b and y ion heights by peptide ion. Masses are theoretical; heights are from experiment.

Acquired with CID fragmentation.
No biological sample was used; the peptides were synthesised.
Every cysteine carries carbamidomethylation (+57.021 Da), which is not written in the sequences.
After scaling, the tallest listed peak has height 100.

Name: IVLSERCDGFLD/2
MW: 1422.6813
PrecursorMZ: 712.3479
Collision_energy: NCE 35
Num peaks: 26
213.16 4 b2
247.13 14 y2
326.24 4 b3
394.20 2 y3
413.28 2 b4
429.73 1 b7^2
451.22 3 y4
506.21 1 y8^2
515.75 2 b9^2
542.32 3 b5
549.73 1 y9^2
566.25 6 y5
589.29 100 b10^2
606.27 39 y10^2
645.83 75 b11^2
655.81 5 y11^2
698.42 8 b6
726.28 3 y6
858.45 6 b7
882.38 10 y7
973.48 13 b8
1011.42 7 y8
1030.50 12 b9
1098.45 24 y9
1177.57 79 b10
1211.54 24 y10

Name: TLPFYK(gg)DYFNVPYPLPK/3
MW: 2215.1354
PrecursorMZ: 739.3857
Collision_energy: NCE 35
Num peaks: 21
215.14 1 b2
244.17 1 y2
357.71 9 y6^2
454.30 4 y4
617.37 1 y5
622.32 4 b5
645.31 32 b9^2
676.85 1 y11^2
702.34 3 b10^2
714.42 75 y6
751.87 4 b11^2
797.92 4 y12^2
813.49 4 y7
864.46 1 b6
879.45 4 y13^2
881.93 3 b13^2
927.53 4 y8
952.98 3 y14^2
987.00 3 b15^2
1001.51 100 y15^2
1289.62 3 b9

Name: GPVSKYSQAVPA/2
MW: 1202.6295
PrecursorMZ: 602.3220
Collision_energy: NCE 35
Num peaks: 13
187.11 21 y2
459.74 2 b9^2
469.28 3 b5
485.27 2 y5
509.27 13 b10^2
557.80 7 b11^2
572.30 2 y6
573.81 2 y11^2
719.37 2 b7
735.37 1 y7
847.43 2 b8
918.47 4 b9
1017.54 100 b10

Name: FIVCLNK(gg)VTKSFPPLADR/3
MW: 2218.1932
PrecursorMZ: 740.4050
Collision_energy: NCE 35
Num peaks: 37
261.16 9 b2
334.69 16 y6^2
360.23 4 b3
361.18 2 y3
408.22 1 y7^2
451.74 2 y8^2
474.27 2 y4
495.27 2 b7^2
515.79 4 y9^2
520.26 4 b4
544.80 1 b8^2
566.31 3 y10^2
571.32 11 y5
615.85 5 y11^2
633.34 5 b5
659.37 11 b10^2
668.37 100 y6
702.89 31 b11^2
747.39 2 b6
776.42 33 b12^2
793.94 4 y13^2
815.44 17 y7
824.95 5 b13^2
850.48 12 y14^2
873.47 4 b14^2
902.47 14 y8
930.02 2 b15^2
930.49 31 y15^2
965.53 3 b16^2
980.03 53 y16^2
989.52 8 b7
1023.05 2 b17^2
1036.57 3 y17^2
1088.59 4 b8
1131.62 1 y10
1189.64 4 b9
1551.84 4 b12

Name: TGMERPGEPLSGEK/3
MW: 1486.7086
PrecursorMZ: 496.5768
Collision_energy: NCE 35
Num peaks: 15
159.08 4 b2
290.12 2 b3
315.68 10 y6^2
419.16 1 b4
420.21 5 y4
429.69 9 b8^2
457.23 3 y9^2
533.29 1 y5
535.29 11 y10^2
575.26 1 b5
599.81 59 y11^2
630.35 10 y6
665.33 100 y12^2
693.84 33 y13^2
858.38 4 b8

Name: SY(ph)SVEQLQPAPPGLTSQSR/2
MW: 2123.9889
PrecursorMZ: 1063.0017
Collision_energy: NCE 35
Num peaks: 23
477.24 2 y4
517.17 1 b4
578.29 4 y5
646.21 2 b5
691.37 1 y6
774.27 3 b6
845.45 4 y8
887.35 12 b7
897.97 2 y17^2
942.50 89 y9
1013.54 4 y10
1015.41 34 b8
1110.59 100 y11
1112.47 3 b9
1183.50 41 b10
1238.65 24 y12
1280.56 2 b11
1351.73 6 y13
1479.79 5 y14
1547.71 4 b14
1608.83 3 y15
1648.76 1 b15
1863.85 1 b17

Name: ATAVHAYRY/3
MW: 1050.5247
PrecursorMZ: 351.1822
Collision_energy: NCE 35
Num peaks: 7
173.09 9 b2
286.64 2 y4^2
355.17 4 y5^2
404.71 8 y6^2
440.23 100 y7^2
490.75 30 y8^2
572.28 2 y4

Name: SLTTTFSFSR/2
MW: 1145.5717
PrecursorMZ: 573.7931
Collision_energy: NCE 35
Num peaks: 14
201.12 17 b2
262.15 13 y2
302.17 13 b3
409.22 26 y3
473.74 48 y8^2
496.25 43 y4
504.27 22 b5
643.32 74 y5
651.33 17 b6
738.37 9 b7
744.37 39 y6
845.42 43 y7
885.44 4 b8
946.46 100 y8